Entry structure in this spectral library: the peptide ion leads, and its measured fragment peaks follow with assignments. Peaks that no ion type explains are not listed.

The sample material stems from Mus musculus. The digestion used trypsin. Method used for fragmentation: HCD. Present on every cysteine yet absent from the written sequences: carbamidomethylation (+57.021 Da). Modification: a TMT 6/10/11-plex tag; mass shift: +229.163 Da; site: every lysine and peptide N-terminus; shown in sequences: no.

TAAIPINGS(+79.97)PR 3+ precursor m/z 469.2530
	473.293 <1000> "b3"
	512.260 <537> "y5-H3PO4"
	402.256 <278> "b2"
	230.171 <267> "intact tag"
	272.172 <261> "y2"
	175.119 <166> "y1"
Confidence: secure

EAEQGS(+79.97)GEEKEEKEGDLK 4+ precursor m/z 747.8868
	230.171 <1000> "intact tag"
	489.361 <423> "y2"
	723.395 <247> "p-H3PO4^4"
	359.213 <244> "b1"
	102.056 <214> "immonium E"
	376.277 <175> "y1"
	559.296 <166> "b3"
	574.359 <161> "y6^2"
	430.251 <152> "b2"
	661.409 <118> "y4"
	813.395 <115> "b6-H3PO4"
	693.727 <105> "y12^3+i"
	331.219 <97> "a1"
	687.352 <97> "b4"
	638.883 <93> "y7^2"
	531.298 <51> "a3"
	693.393 <49> "y12^3"
	588.357 <49> "y9^3"
	744.379 <47> "b5"
Confidence: secure

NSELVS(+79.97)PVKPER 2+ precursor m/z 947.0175
	898.029 <1000> "p-H3PO4^2"
	954.596 <268> "y6"
	230.171 <236> "intact tag"
	560.290 <207> "b3"
	841.464 <178> "b6-H3PO4"
	673.373 <149> "b4"
	401.215 <140> "y3"
	175.119 <109> "y1"
	697.927 <92> "b9-H3PO4^2"
	772.442 <83> "b5"
	344.214 <78> "b1"
	1235.772 <54> "y9-H3PO4"
	1451.845 <53> "y11-H3PO4"
	532.295 <53> "a3"
	1122.687 <53> "y8-H3PO4"
	758.474 <52> "y4"
	431.246 <51> "b2"
	1023.617 <50> "y7-H3PO4"
	554.388 <46> "int PVK"
	645.377 <42> "a4"
	937.568 <36> "y6-NH3"
	1364.807 <33> "y10-H3PO4"
	316.219 <33> "a1"
	477.802 <32> "y6^2"
	403.250 <16> "a2"
	1394.843 <15> "b9-H3PO4"
	112.088 <14> "immonium R-NH3"
	542.277 <13> "b3-H2O"
	726.429 <12> "y11-H3PO4^2"
	383.204 <12> "y3-H2O"
	384.187 <11> "y3-NH3"
Confidence: secure

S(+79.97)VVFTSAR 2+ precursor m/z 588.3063
	230.171 <1000> "intact tag"
	539.318 <950> "p-H3PO4^2"
	175.120 <919> "y1"
	120.081 <421> "immonium F"
	158.093 <287> "y1-NH3"
	398.260 <274> "b2-H3PO4"
	497.330 <208> "b3-H3PO4"
	112.088 <204> "immonium R-NH3"
	581.305 <184> "y5"
	397.170 <172> "b1"
	680.375 <172> "y6"
	229.131 <157> "y2-NH3"
	595.307 <156> "b3"
	316.162 <151> "y3-NH3"
	779.442 <117> "y7"
	333.188 <114> "y3"
	417.210 <97> "y4-NH3"
	434.236 <90> "y4"
	644.400 <60> "b4-H3PO4"
	567.313 <59> "a3"
	832.473 <56> "b6-H3PO4"
	246.157 <54> "y2"
Confidence: secure

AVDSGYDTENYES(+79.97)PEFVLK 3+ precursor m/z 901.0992
	489.361 <1000> "y2"
	136.076 <856> "immonium Y"
	376.277 <754> "y1"
	230.171 <628> "intact tag"
	588.430 <475> "y3"
	937.449 <469> "b7"
	515.305 <468> "b3"
	659.358 <405> "b5"
	735.498 <400> "y4"
	250.119 <300> "int NY-CO"
	227.103 <269> "int PE"
	822.423 <216> "b6"
	301.208 <201> "b1"
	120.081 <193> "immonium F"
	1281.581 <173> "b10"
	278.114 <167> "int NY"
	602.336 <157> "b4"
	400.277 <152> "b2"
	1167.542 <151> "b9"
	961.594 <149> "y6"
	102.056 <145> "immonium E"
	407.157 <142> "int ENY"
	199.108 <140> "int PE-CO"
	374.172 <130> "int PEF"
	794.426 <116> "a6"
	1038.498 <97> "b8"
	199.072 <92> "int DT-H2O"
	273.213 <88> "a1"
	864.543 <85> "y5"
	1159.659 <82> "y8-H3PO4"
	1020.485 <67> "b8-H2O"
	279.099 <58> "int YD"
	217.082 <55> "int DT"
	372.281 <53> "a2"
	846.531 <52> "y5-H2O"
	1444.651 <48> "b11"
	1031.618 <44> "y7-H3PO4+i"
	1030.613 <44> "y7-H3PO4"
	1139.543 <44> "a9"
Confidence: secure